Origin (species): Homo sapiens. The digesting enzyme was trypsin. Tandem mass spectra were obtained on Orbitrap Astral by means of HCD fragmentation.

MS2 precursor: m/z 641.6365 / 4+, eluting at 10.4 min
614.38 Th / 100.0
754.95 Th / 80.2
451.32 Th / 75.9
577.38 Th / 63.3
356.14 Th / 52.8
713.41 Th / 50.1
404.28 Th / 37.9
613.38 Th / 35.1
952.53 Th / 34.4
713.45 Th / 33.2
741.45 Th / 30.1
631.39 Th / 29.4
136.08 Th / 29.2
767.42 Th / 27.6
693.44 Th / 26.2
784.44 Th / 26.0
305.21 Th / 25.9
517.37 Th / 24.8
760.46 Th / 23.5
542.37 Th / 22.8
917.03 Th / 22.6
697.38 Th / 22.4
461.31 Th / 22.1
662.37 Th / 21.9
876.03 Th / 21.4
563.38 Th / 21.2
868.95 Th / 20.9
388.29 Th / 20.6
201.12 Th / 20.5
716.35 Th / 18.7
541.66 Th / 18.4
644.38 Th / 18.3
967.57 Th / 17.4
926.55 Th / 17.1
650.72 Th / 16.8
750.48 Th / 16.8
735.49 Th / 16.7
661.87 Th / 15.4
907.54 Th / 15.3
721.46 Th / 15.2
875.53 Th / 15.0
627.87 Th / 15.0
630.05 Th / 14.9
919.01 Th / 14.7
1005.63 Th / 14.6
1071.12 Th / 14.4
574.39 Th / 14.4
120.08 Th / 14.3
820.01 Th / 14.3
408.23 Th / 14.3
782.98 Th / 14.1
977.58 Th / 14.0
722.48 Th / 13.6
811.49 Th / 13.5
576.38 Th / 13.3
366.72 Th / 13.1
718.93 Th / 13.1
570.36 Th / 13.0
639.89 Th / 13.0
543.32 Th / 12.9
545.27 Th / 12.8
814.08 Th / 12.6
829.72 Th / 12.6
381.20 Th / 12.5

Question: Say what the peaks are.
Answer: 120.08 imm(F), 136.08 imm(Y), 305.21 tag ion, 356.14 internal PEE, 404.28 b1, 451.32 y1, 517.37 b2, 574.39 b3, 577.38 b5²⁺, 614.38 y2, 697.38 y9-NH3²⁺, 713.45 y3, 721.46 b4, 750.48 internal IGFK[+304.2071], 754.95 b8²⁺, 811.49 b9²⁺, 875.53 b10²⁺, 876.03 b10²⁺ M+1, 917.03 b11-H2O²⁺

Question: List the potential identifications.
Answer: [+304.2071]-VIGFK[+304.2071]PEEIQTVYK[+304.2071]
Confidence: 0.99

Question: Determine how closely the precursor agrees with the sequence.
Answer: Using the theoretical m/z of 641.6384, one obtains an error of -2.9 ppm.

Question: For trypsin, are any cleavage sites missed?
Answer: Zero missed sites.

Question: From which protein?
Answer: Unconventional myosin-Id (MYO1D, O94832), residues 256 to 269.

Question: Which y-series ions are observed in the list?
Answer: y1, y2 and y3.